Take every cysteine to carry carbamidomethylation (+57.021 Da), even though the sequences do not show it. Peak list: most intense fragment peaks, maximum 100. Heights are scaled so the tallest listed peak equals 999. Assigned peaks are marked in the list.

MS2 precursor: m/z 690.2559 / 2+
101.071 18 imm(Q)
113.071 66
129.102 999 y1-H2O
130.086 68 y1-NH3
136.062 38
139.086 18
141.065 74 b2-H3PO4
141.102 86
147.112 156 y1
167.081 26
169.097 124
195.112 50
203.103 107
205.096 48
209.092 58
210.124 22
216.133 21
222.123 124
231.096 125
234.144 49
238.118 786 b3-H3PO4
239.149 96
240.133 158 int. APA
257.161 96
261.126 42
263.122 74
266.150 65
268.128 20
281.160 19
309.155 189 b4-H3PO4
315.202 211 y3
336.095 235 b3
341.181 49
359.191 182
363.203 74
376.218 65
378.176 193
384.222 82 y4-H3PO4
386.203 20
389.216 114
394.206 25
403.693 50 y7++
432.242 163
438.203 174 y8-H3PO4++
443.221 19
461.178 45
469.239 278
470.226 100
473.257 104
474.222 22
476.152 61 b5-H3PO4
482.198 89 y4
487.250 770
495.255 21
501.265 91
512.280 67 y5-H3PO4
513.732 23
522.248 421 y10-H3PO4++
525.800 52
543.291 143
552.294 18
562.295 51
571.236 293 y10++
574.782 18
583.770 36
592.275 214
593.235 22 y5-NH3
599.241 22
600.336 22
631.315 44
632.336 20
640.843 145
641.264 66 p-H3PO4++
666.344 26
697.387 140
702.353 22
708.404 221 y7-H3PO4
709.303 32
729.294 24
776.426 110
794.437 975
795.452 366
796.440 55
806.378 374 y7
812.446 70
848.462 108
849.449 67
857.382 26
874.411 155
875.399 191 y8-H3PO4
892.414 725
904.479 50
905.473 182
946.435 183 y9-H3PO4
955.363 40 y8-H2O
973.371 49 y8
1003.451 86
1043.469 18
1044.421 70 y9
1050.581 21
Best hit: S[Phospho]APAS[Phospho]PVQS[Phospho]PAK
Probability: 0.95
Other contenders: none in contention
Modifications: phosphorylation on S1, phosphorylation on S5 and phosphorylation on S9 | Formula: C49H85N14O26P3 | Intensity explained: 41% | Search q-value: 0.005 | Taxon: Macaca mulatta | Neutral mass: 1378.497 Da

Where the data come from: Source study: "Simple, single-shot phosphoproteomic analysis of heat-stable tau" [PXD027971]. Organisms in this study: Macaca mulatta and Rattus norvegicus. The sample: material: dorsolateral prefrontal cortex; time: 25.3 years of age; age group: aged; extract: heat-stable fraction, TiO2 phosphopeptide enrichment. Digestion: trypsin. Instrument for these spectra: Q Exactive.